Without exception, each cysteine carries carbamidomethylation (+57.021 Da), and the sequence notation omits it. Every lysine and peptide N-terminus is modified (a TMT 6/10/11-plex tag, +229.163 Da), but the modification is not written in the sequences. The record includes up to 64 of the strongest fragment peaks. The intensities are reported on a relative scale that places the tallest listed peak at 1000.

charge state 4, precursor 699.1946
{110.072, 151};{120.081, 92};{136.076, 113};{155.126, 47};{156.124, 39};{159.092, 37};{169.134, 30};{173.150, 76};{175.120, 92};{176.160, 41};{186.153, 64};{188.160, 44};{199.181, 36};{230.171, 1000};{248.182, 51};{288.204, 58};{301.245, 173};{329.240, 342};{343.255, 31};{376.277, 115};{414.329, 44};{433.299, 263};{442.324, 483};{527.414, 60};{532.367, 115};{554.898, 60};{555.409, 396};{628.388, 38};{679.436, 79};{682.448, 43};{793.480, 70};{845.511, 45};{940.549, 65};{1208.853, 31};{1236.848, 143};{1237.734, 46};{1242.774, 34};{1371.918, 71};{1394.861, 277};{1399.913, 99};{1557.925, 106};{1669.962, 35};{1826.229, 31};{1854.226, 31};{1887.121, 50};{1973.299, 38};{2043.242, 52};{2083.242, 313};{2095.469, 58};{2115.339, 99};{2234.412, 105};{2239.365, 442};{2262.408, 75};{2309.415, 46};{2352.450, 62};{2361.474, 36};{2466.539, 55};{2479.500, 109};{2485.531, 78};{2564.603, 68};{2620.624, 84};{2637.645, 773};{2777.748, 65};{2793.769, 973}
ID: VLIPVKQYPKFNFVGK
Confidence: 0.99
Also possible: nothing close
PTMs: only the fixed ones | Elemental formula: C125[13C]16H225N25[15N]4O28 | Explained intensity: 70% | Cleavages seen: 13 of 15 | Residues whose order the peaks leave open: P4-V5, P9-K10
Fragment assignments:
120.081 → F immonium
136.076 → Y immonium
230.171 → cleaved tag
301.245 → a1
329.240 → b1
376.277 → y1
414.329 → a2
433.299 → y2
442.324 → b2
527.414 → a3
532.367 → y3
554.898 → b6^2
555.409 → b3
679.436 → y4
682.448 → PVKQ internal
793.480 → y5
845.511 → PVKQY internal
940.549 → y6
1208.853 → a7
1236.848 → b7
1371.918 → a8
1394.861 → y8
1399.913 → b8
1557.925 → y9
1826.229 → a10
1854.226 → b10
2043.242 → y11
2115.339 → b12
2234.412 → a13
2239.365 → y13
2262.408 → b13
2352.450 → y14
2361.474 → b14
2793.769 → p

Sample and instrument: Sample: Homo sapiens. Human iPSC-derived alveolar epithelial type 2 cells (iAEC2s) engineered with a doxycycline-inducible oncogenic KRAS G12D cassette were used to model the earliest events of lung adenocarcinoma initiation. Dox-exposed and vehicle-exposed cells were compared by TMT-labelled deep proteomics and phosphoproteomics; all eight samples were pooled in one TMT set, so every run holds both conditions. Conditions of this sample: strain: iPSC line with NKX2-1 GFP and SFTPC tdTomato reporters; material: iPSC-derived alveolar epithelial type 2 cells; genotype: doxycycline-inducible KRAS G12D in AAVS1; extract: whole proteome; tmt mix: doxycycline vs vehicle. The sample was digested using trypsin. Measured on Q Exactive HF-X. These are deconvoluted peaks, so an ion of higher charge, the precursor included, can appear at its 1+ m/z.